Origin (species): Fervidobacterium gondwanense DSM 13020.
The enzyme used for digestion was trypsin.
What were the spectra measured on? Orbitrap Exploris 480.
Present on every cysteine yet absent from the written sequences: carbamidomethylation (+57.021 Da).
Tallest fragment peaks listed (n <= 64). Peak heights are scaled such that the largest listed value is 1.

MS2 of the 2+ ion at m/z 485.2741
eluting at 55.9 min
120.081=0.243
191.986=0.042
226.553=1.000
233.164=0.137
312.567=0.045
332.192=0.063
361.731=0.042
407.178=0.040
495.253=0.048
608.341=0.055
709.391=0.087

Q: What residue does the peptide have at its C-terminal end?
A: Lysine, K.

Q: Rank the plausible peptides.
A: LFTLYNAK
Match probability: 99%
Next best: nothing close

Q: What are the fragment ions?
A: 332.19 [y3] | 495.25 [y4] | 608.34 [y5] | 709.39 [y6] | 233.16 [a2] | 120.08 [F immonium]

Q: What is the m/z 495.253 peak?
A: Ion: y4. m/z: 495.253. Corresponds to the last 4 residues (YNAK), charge 1+.